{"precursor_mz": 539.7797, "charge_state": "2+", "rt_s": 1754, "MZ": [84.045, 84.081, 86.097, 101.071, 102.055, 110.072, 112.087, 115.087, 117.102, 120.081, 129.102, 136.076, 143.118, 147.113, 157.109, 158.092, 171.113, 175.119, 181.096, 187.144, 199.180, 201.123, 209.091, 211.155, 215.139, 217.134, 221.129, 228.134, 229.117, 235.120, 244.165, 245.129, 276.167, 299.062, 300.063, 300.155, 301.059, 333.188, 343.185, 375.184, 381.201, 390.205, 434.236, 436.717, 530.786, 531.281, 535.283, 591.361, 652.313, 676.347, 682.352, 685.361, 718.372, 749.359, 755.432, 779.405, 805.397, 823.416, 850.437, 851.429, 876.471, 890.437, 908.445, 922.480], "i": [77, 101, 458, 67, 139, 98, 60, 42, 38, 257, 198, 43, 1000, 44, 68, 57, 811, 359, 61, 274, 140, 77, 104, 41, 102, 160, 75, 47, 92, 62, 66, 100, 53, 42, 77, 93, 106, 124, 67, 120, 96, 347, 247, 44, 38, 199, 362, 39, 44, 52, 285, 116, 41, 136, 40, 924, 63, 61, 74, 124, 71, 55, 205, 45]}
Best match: AVEPFTTSAR, near certain, 99%
Modified residues: none
Molecular formula: C47H75N13O16
Monoisotopic mass: 1077.5455 Da
Mass error: -0.6 ppm
Explained intensity: 62%
Bond coverage: 7 of 9
From protein: Ribosomal RNA small subunit methyltransferase H (rsmH, Q0RNP9)
Residues: 173-182
Taxon: Frankia alni
Measured neutral mass: 1077.545 Da
Order not shown by the fragments: A1-V2, S8-A9
Peak annotations: 84.05 [imm E-H2O], 102.06 [imm E], 112.09 [imm R-NH3], 120.08 [imm F], 143.12 [a2], 157.11 [y1-H2O], 158.09 [y1-NH3], 171.11 [b2], 175.12 [y1], 201.12 [int VE-CO], 217.13 [int PF-CO], 229.12 [int VE], 245.13 [int PF], 300.16 [b3], 333.19 [y3], 381.20 [y7-H2O++], 390.21 [y7++], 434.24 [y4], 535.28 [y5], 682.35 [y6], 779.41 [y7], 890.44 [y8-H2O], 908.45 [y8]
Likely interfering peptide: RVFPSMSVR [z=2] - 676.35 [y6], 718.37 [b6], 805.40 [b7], 823.42 [y7], 922.48 [y8]

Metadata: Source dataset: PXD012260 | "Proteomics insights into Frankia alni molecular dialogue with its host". The analysed material came from Frankia alni ACN14a. Sample details: strain: ACN14a. The peptides come from proteins digested with trypsin. The mass spectrometer used for acquisition was Q Exactive.